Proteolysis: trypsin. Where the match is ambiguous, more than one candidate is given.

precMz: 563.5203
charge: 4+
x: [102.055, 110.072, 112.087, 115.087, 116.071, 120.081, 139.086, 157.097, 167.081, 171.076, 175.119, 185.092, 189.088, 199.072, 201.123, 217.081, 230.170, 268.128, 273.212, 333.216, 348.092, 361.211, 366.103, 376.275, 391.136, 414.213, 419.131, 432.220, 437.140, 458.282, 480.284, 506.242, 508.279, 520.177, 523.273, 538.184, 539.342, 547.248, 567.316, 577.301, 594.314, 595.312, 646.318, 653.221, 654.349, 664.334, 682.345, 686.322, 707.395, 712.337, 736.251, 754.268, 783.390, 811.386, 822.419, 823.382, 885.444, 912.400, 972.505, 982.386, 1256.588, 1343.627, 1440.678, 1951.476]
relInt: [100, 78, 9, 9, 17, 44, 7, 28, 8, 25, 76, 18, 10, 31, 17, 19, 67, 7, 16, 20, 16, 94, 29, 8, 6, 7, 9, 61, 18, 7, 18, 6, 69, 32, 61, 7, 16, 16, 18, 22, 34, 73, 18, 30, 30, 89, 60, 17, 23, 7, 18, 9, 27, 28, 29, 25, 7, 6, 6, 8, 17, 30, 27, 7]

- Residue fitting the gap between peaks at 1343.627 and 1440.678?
  It works out to 97.051, which fits proline (P) (residue mass 97.053).

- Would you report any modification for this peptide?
  Yes, report a TMT 6/10/11-plex tag on the N-terminus.

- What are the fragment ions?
  175.119 [y1 +R] | 432.220 [y3 +QE] | 547.248 [y4 +D] | 1256.588 [y10] | 1343.627 [y11 +S] | 1440.678 [y12 +P] | 361.211 [b1 +[TMT6plex]-M] | 508.279 [b2 +F] | 595.312 [b3 +S] | 682.345 [b4 +S] | 811.386 [b5 +E] | 414.213 [y3-H2O] | 686.322 [y5-NH3] | 823.382 [y6-NH3] | 712.337 [y12-NH3^2+] | 577.301 [b3-H2O] | 664.334 [b4-H2O] | 333.216 [a1] | 480.284 [a2] | 567.316 [a3] | 654.349 [a4] | 783.390 [a5] | 157.097 [PS-CO internal] | 167.081 [PS-H2O internal] | 171.076 [ST-H2O internal] | 185.092 [PS internal] | 189.088 [ST internal] | 199.072 [SE-H2O internal] | 217.081 [SE internal] | 102.055 [imm E] | 110.072 [imm H] | 112.087 [imm R-NH3] | 120.081 [imm F] | 230.170 [intact tag]

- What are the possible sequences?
  [TMT6plex]-MFSSEPSTSEVHRDQER (prob. 99%)

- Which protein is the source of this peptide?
  Isoform 3 of Tyrosine-protein kinase Fer (FER, P16591-3), residues 29 to 45.

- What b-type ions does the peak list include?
  b1, b2, b3, b4 and b5.